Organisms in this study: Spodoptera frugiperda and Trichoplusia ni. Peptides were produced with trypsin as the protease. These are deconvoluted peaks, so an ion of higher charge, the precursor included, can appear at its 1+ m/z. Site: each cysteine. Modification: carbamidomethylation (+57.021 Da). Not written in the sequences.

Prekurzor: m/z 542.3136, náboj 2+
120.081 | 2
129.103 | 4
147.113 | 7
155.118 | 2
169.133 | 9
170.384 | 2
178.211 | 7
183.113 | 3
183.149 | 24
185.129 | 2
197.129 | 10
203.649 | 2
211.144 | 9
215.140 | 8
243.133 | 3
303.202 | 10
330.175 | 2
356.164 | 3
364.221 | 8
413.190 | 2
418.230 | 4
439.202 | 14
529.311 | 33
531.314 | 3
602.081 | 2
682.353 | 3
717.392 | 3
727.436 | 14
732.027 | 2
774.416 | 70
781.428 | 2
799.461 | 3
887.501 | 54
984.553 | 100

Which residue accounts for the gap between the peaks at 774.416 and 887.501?
Delta = 113.085; match: leucine or isoleucine (L/I) (residue mass 113.084).

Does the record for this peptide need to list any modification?
The answer is no.

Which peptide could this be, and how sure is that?
VPLGWLDGVK
Probability: 99%

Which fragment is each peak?
y1-H2O 129.103, y1 147.113, a2 169.133, int. PL-CO 183.149, b2 197.129, int. PL 211.144, y3 303.202, y4 418.230, y5 531.314, int. PLGWLD 682.353, y6 717.392, y7 774.416, b7 781.428, y8 887.501, y9 984.553

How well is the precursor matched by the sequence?
The computed m/z is 542.3135; the error is therefore +0.2 ppm.